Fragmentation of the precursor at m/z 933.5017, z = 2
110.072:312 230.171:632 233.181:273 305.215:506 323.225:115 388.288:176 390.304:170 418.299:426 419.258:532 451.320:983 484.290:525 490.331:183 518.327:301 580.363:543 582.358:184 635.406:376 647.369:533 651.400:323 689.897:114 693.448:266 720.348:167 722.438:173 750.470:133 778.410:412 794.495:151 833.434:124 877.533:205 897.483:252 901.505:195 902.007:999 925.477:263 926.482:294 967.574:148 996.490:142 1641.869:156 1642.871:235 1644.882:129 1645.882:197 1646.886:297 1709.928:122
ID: (+304.21)-NVEMFM(+15.99)TIEK(+304.21) (confidence 0.99)
Monoisotopic mass: 1864.9924 Da; Matched intensity: 46%; Cleavages seen: 9 of 9; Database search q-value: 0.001; From protein: SWI/SNF complex subunit SMARCC2 (SMARCC2, Q8TAQ2); Residues: 120-129; Stretches of unproven order: none
What each peak is:
m/z 305.215: tag ion
m/z 419.258: b1
m/z 451.320: y1
m/z 490.331: a2
m/z 518.327: b2
m/z 580.363: y2
m/z 647.369: b3
m/z 693.448: y3
m/z 778.410: b4
m/z 794.495: y4
m/z 877.533: y5-CH4SO
m/z 897.483: a5
m/z 901.505: prec-CH4SO^2+
m/z 925.477: b5
m/z 926.482: b5 iso1

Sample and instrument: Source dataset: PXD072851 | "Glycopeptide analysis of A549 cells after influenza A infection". Recorded for this sample: organism: Homo sapiens; influenza A virus; strain: A549; material: cells; fraction: F13. Protease: trypsin. The fragmentation method was HCD.